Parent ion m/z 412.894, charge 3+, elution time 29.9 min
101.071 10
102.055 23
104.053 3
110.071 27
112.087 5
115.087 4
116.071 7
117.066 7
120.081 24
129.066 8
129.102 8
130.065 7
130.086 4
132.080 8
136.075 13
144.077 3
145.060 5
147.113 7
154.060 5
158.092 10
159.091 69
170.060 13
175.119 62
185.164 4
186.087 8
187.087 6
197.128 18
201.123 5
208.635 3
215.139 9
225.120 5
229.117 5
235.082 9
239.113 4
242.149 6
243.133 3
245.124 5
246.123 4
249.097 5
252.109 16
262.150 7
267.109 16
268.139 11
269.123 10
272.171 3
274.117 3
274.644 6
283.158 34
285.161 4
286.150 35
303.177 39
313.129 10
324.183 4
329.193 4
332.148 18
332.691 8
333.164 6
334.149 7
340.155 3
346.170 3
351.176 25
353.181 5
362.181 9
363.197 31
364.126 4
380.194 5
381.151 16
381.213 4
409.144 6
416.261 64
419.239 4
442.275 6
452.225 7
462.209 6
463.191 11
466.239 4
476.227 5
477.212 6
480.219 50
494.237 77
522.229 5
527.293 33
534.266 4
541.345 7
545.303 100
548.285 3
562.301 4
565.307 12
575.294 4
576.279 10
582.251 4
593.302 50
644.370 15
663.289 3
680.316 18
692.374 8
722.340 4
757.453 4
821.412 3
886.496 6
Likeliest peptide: VNHELVEIQR, probability 99%
Elemental formula: C53H89N17O17 | Matched intensity: 61% | Bonds covered: 7 of 9 | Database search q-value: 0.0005
Peak annotations: y4 at 545.303, int(NHEL) at 494.237, y3 at 416.261, y1 at 175.119, b4 at 480.219, b5 at 593.302, y2 at 303.177, y2-NH3 at 286.150, y4-H2O at 527.293, imm H at 110.071, b3 at 351.176, imm E at 102.055, int(NH) at 252.109, int(NHE) at 381.151, int(HE) at 267.109, y5 at 644.370, a5 at 565.307, b4-NH3 at 463.191, y1-NH3 at 158.092, b5-NH3 at 576.279, imm Q at 101.071, int(EL-CO) at 215.139, int(HEL-H2O) at 362.181, b6 at 692.374, a4 at 452.225, b3-NH3 at 334.149, y7 at 886.496, int(IQ) at 242.149, b3-H2O at 333.164, b4-H2O at 462.209, imm R-NH3 at 112.087, int(VE-CO) at 201.123, int(VE) at 229.117, int(HEL) at 380.194, int(HE-H2O) at 249.097, y6 at 757.453, int(HE-CO) at 239.113, b5-H2O at 575.294, y3(2+) at 208.635, int(EL) at 243.133, b7 at 821.412

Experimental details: The protein sample was treated with trypsin for digestion. Spectra were acquired on Q Exactive.